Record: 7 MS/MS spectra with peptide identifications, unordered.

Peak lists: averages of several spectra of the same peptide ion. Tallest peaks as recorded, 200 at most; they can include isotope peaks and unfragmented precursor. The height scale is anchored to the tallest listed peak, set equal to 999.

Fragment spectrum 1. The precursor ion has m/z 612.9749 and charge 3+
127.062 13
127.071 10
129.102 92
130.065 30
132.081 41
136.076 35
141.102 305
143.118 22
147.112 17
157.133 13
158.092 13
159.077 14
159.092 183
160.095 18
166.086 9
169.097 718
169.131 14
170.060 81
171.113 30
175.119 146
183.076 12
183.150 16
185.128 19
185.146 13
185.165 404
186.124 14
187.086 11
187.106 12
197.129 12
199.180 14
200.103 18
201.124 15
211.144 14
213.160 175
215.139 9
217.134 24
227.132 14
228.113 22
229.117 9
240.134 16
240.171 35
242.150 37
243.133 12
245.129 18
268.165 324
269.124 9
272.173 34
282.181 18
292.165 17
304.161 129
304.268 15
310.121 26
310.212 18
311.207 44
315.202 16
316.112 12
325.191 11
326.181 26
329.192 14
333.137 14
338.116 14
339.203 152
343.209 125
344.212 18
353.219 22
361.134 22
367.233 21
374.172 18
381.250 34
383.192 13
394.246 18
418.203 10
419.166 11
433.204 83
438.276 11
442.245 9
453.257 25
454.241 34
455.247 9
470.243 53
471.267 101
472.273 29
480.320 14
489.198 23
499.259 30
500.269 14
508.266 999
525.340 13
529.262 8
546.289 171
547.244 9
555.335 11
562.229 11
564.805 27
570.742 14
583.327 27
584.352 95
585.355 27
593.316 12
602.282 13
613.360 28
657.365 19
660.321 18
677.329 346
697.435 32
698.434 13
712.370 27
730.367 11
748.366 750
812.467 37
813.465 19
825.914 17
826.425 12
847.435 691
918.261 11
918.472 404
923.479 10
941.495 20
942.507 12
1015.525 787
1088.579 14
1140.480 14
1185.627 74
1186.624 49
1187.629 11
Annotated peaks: imm W (159.092), y1 (175.119), y3 (343.209), y4 (471.267), y5 (584.352), y10 (1185.627), y10 iso1 (1186.624), y7 (812.467), imm Y (136.076), y4-NH3 (454.241), y6 (697.435), y4 iso1 (472.273), y5 iso1 (585.355), y3-NH3 (326.181), y4-H2O (453.257), b2 (361.134), y7 iso1 (813.465), y11^2 (657.365), y3 iso1 (344.212), imm W iso1 (160.095), y13^2 (825.914), b8^2 (570.742), b8 (1140.480), a2 (333.137), y9 (1088.579), y1-NH3 (158.092), y6 iso1 (698.434), y13^2 iso1 (826.425), y10^2 (593.316), y10 iso2 (1187.629), b8-NH3^2 (562.229), y4-NH3 iso1 (455.247)
Assignment: WC[Propionamide]YKPFEDLIQPAR (probable, 90%)
Intensity explained: 14%
Taxon: Escherichia coli

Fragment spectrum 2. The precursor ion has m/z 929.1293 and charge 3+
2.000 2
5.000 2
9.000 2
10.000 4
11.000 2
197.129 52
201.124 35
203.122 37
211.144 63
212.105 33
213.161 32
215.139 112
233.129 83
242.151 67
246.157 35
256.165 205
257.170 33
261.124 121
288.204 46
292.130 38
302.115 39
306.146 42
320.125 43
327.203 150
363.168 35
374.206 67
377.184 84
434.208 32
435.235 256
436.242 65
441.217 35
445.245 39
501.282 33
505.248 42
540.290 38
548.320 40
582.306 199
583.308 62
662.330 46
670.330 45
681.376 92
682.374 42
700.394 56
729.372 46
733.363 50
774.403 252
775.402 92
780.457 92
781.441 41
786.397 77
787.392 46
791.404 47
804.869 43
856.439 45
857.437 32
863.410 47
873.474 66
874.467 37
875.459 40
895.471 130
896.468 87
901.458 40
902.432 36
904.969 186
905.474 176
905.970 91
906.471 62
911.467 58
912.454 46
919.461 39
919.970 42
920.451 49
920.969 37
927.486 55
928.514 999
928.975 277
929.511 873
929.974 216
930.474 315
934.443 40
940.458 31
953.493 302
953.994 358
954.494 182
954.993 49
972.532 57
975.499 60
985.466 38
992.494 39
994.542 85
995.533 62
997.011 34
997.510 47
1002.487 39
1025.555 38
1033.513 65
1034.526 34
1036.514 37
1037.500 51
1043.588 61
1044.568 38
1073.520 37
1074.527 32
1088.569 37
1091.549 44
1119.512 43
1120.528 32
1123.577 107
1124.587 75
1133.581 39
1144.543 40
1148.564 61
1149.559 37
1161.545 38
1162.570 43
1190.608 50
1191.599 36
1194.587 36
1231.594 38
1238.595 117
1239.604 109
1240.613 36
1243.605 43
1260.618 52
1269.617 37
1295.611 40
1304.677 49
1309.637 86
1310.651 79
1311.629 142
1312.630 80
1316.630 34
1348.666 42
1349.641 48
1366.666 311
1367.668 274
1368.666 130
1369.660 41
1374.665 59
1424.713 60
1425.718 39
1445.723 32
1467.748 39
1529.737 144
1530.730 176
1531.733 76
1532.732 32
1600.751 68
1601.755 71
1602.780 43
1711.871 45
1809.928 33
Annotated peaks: y16^2 iso1 (953.994), y16^2 (953.493), y6 (774.403), y15^2 (904.969), y16^2 iso2 (954.494), y15^2 iso1 (905.474), b2 (215.139), y6 iso1 (775.402), y15^2 iso2 (905.970), y7 (873.474), y15^2 iso3 (906.471), y9 (1043.588), y8 (972.532), b2-H2O (197.129), y11 (1304.677), y16^2 iso3 (954.993), y17^2 iso1 (997.510), y14^2 (856.439), y14 (1711.871), internal PPFY (505.248), y7 iso2 (875.459), y12 (1467.748), y9-H2O (1025.555), y4 (540.290), y7 iso1 (874.467), y3 (441.217), internal W[Trp->Kynurenin]AT (363.168), y17^2 (997.011), y3-H2O^2 (212.105)
Assignment: TLEW[Trp->Kynurenin]ATSSPPPFYNFAVVPHVHER (secure, 99%)
Intensity explained: 21%
Taxon: Escherichia coli

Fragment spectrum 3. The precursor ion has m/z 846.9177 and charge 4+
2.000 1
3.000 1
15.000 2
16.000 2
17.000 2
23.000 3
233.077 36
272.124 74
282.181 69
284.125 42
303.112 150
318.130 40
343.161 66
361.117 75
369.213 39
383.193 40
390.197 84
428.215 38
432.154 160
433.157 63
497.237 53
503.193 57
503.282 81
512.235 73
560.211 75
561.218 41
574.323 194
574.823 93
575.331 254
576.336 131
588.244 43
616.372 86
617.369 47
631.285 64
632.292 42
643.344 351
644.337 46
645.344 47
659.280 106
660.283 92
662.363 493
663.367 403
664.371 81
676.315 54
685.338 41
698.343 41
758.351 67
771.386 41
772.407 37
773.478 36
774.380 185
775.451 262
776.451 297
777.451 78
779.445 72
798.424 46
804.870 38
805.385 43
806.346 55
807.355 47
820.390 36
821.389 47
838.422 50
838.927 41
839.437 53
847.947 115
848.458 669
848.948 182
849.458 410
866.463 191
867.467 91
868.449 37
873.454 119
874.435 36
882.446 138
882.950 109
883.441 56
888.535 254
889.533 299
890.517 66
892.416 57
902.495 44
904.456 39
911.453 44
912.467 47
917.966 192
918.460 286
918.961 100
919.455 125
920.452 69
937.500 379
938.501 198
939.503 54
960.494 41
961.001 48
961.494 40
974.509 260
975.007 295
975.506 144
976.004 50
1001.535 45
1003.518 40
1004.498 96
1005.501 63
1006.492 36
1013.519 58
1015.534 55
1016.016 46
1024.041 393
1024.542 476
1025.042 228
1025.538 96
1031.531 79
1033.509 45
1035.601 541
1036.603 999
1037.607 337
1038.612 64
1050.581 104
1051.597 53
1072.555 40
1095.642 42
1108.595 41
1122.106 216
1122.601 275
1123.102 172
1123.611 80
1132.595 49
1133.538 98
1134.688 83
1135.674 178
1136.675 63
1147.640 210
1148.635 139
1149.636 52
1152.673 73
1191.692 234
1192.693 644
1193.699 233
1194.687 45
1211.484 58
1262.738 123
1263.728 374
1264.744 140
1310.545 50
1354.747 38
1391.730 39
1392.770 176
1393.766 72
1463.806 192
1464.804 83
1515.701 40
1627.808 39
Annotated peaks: y6 (643.344), y7 (774.380), y8 (873.454), y10 (1133.538), y9 (1004.498), y14^2 (758.351), y9 iso1 (1005.501), b6 (839.437), b6-H2O (821.389), y6 iso1 (644.337), b14-H2O^2 (805.385), b12-H2O^2 (698.343), y14 (1515.701), b14 (1627.808), y8-H2O^2 (428.215), y19-NH3^2 (1006.492)
Assignment: PQFYFRTTDVTGTIELPEGVEMVMPGDNIK (probable, 90%)
Intensity explained: 7%

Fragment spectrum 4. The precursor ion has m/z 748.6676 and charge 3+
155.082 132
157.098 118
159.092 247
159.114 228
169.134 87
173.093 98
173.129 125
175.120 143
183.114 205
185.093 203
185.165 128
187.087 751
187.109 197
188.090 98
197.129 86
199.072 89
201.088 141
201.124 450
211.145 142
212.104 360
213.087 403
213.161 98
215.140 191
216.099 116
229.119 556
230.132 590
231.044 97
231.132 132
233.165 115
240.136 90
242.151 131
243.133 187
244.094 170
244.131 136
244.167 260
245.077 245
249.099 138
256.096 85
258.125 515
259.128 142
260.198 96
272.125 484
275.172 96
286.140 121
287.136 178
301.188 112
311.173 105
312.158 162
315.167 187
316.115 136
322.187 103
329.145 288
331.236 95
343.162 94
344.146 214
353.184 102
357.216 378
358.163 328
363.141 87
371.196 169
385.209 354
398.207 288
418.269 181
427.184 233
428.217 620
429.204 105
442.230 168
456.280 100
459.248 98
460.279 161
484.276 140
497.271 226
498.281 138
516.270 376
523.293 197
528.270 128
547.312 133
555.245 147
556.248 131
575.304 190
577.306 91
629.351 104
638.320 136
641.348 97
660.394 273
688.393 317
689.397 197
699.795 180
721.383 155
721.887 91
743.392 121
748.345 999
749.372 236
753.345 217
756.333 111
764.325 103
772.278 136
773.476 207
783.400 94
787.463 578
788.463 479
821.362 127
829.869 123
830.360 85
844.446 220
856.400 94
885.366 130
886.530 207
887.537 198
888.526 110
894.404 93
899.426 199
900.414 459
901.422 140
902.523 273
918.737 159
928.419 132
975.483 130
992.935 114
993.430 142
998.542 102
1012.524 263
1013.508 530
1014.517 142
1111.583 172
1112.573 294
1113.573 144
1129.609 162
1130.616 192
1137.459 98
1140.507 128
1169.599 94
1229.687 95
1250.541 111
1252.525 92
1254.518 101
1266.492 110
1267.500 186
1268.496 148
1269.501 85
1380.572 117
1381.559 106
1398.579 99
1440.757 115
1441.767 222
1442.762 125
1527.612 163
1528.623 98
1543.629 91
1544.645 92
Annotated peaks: y3^2 (230.132), b2 (229.119), a2 (201.124), y4 (516.270), b3 (358.163), y7 (844.446), y3-NH3 (442.230), y11 (1527.612), y1 (175.120), y8 (975.483), y13-H2O^2 (885.366), y6 (743.392), y5 (629.351), y11^2 (764.325), y2 (322.187), y3 (459.248), y11 iso1 (1528.623), y13^2 (894.404)
Assignment: IDEVFIGSC[Glutathione]MTNIGHFR (secure, 99%)
Intensity explained: 14%
Taxon: Escherichia coli

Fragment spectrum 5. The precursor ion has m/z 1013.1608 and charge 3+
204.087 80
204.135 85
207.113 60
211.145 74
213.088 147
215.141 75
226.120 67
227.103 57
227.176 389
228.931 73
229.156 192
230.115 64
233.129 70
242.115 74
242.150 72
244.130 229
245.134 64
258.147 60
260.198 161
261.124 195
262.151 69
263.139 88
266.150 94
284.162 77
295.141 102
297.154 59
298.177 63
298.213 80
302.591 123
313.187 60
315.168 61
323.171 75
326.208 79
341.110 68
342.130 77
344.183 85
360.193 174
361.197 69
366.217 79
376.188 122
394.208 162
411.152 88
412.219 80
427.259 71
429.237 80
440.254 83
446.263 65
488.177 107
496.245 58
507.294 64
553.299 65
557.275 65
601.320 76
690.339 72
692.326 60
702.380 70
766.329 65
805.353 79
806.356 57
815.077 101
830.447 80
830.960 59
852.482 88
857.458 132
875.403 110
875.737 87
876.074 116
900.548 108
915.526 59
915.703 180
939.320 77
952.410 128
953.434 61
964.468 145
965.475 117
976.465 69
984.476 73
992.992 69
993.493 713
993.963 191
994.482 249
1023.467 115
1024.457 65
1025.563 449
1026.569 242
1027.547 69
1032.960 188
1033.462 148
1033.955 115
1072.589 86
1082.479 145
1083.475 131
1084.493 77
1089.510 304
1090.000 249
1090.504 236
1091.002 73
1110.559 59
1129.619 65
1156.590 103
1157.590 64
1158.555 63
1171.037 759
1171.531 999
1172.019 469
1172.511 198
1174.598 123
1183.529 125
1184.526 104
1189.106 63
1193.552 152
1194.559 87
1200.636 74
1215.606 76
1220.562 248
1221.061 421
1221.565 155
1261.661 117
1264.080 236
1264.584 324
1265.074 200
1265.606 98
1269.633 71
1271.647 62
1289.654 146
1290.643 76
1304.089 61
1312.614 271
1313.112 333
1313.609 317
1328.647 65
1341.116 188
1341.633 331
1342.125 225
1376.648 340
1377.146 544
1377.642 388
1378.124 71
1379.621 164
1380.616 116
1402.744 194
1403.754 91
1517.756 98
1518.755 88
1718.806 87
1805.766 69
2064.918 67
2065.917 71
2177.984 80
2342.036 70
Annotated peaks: b2 (227.176), y11 (1402.744), y2 (260.198), y10 (1289.654), y7 (900.548), y12 (1517.756), y11 iso1 (1403.754), y12 iso1 (1518.755), b3 (298.213), y10 iso1 (1290.643), y9 (1129.619), y10-H2O (1271.647)
Assignment: LIAGPSVYIC[Carbamidomethyl]DECVDLC[Carbamidomethyl]NDIIREEIK (probable, 90%)
Intensity explained: 7%
Taxon: Escherichia coli

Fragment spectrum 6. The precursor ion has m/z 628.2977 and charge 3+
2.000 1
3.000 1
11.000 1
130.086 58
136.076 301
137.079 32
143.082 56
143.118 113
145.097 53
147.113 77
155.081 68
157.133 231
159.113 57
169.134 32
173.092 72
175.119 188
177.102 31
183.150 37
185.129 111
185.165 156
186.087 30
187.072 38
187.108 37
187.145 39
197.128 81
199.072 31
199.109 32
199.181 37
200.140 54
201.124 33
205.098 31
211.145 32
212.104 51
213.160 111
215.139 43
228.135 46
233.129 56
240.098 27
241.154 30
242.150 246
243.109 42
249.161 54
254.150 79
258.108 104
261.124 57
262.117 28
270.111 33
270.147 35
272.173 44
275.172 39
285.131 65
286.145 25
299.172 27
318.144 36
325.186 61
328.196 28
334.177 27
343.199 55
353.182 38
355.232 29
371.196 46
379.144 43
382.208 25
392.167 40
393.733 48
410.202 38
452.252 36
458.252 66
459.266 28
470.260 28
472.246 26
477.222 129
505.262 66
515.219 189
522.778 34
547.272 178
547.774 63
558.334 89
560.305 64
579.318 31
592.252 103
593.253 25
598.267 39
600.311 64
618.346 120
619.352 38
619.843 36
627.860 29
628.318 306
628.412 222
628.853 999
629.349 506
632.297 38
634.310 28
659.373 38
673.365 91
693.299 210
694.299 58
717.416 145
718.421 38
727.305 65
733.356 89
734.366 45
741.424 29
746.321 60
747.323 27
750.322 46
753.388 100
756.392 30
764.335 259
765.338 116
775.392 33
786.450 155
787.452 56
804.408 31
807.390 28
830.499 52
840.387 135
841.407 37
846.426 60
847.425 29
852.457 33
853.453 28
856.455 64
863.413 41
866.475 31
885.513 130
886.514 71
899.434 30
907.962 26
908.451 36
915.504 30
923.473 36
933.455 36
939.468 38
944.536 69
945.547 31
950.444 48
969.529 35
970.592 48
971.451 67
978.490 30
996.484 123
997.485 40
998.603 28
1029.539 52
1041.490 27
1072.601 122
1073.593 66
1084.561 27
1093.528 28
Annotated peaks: y6 (764.335), b3 (242.150), y5 (693.299), y1 (175.119), y3 (477.222), y6 iso1 (765.338), y4 (592.252), y6-H2O (746.321), y5 iso1 (694.299), b2 (143.082), y8 (950.444), y7 (863.413), b9 (933.455), b8 (804.408), b4 (355.232), y6-H2O iso1 (747.323), y4 iso1 (593.253)
Assignment: AAVLC[Carbamidomethyl]FAAESVATDC[Propionamide]QR (secure, 99%)
Intensity explained: 15%
Taxon: Escherichia coli

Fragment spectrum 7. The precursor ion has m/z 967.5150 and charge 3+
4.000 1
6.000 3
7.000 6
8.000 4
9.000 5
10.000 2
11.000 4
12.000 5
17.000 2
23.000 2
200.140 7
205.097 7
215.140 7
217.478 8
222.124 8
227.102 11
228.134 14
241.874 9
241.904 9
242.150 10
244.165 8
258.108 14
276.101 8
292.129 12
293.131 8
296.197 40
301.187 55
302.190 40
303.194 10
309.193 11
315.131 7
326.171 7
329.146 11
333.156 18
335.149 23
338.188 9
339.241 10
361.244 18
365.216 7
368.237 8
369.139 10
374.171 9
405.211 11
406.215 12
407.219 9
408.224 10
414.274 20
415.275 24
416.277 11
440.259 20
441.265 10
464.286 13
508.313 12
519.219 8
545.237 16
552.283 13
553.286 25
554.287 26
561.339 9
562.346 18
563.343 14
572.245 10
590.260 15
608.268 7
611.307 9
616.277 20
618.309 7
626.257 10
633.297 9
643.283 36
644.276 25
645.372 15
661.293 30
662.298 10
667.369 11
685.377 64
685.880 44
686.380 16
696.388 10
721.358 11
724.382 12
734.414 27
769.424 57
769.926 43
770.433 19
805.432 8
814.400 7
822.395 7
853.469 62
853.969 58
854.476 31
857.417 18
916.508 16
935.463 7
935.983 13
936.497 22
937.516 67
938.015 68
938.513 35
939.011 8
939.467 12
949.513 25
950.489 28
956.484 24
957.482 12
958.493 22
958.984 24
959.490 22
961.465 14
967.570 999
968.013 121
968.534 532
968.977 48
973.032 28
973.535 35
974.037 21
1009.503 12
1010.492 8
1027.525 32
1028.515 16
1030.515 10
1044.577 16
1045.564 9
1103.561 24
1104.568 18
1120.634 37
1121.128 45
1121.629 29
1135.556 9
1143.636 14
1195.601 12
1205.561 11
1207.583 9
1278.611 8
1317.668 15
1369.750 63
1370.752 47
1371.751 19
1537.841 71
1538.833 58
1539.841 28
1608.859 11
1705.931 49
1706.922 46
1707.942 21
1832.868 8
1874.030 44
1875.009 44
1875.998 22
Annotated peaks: y13 (1537.841), y17^2 iso1 (938.015), y17^2 (937.516), y11^2 (685.377), y11 (1369.750), y15^2 (853.469), y15^2 iso1 (853.969), y13 iso1 (1538.833), y13^2 (769.424), y15 (1705.931), y11 iso1 (1370.752), y15 iso1 (1706.922), y21^2 iso1 (1121.128), y11^2 iso1 (685.880), y17 iso1 (1875.009), y17 (1874.030), y13^2 iso1 (769.926), internal PVV (296.197), y21^2 (1120.634), b7-H2O (643.283), y17^2 iso2 (938.513), y18^2 iso1 (973.535), b11 (1027.525), y15^2 iso2 (854.476), b7 (661.293), y21^2 iso2 (1121.629), y18^2 (973.032), y13 iso2 (1539.841), b7-NH3 (644.276), b10 (956.484), y17 iso2 (1875.998), y15 iso2 (1707.942), y18^2 iso2 (974.037), y11 iso2 (1371.751), y13^2 iso2 (770.433), y3 (361.244), b3 (333.156), b9 (857.417), y8 (1044.577), y11^2 iso2 (686.380), b11 iso1 (1028.515), b6 (590.260), y5 (645.372), internal GEA (258.108), internal VQ (228.134), internal PVVAP (464.286), y4 (508.313), b10-NH3 (939.467), b11-H2O (1009.503), b13 (1195.601), b10 iso1 (957.482), internal PE (227.102), y14 (1608.859), internal GEAA (329.146), b7 iso1 (662.298), b6-H2O (572.245), y8 iso1 (1045.564), a7 (633.297), b5 (519.219), y17^2 iso3 (939.011), b11-NH3 (1010.492), b2 (205.097), internal VQ-CO (200.140), internal TL (215.140), internal PEV (326.171), internal QGE (315.131)
Assignment: FGQGEAAPVVAPAPAPAPEVQTK[Acetyl]HFTLK (secure, 99%)
Intensity explained: 40%
Taxon: Escherichia coli

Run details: Taxon: Escherichia coli. Fragmented by HCD.